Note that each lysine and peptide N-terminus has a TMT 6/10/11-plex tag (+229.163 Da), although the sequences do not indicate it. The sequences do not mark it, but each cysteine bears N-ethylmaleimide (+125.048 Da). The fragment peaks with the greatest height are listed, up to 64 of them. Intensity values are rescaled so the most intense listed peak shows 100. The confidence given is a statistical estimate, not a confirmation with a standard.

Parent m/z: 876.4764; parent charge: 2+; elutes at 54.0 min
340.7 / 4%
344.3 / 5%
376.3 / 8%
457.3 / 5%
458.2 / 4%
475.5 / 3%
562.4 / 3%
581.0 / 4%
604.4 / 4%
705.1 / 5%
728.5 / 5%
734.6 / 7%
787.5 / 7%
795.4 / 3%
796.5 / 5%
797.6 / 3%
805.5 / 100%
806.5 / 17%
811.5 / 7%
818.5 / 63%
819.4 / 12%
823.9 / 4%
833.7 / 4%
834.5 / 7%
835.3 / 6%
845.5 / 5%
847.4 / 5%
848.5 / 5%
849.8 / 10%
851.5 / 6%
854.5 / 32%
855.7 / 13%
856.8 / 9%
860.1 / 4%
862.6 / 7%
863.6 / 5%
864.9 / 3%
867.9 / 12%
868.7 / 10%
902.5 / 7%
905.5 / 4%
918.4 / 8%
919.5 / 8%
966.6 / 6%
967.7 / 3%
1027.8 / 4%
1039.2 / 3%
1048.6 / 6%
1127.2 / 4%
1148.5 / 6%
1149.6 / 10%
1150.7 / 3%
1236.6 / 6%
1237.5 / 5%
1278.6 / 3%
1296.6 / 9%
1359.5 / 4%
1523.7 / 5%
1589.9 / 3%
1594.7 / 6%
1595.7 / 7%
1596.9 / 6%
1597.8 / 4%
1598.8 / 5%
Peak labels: {"y_1 +K": 376.3, "y_2 +V": 475.5, "y_3 +S": 562.4, "y_5 +GC": 847.4, "y_6 +A": 918.4, "y_8 +TE": 1148.5, "b_1 +N": 344.3, "b_3 +LF": 604.4, "b_5 +TE": 834.5, "b_6 +A": 905.5, "y_9-NH3": 1278.6}
Peptide: NLFTEAGCSVK
P(correct): 0.90
Chemical formula: C72[13C]8H128N16[15N]2O23S | Bond coverage: 7 of 10 | Taxon: Mus musculus | Neutral mass: 1750.938 Da

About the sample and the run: Species sampled: Mus musculus. Protease used: trypsin. Run on LTQ Orbitrap Velos, fragmented with CID. Fragment tolerance: 0.5 m/z.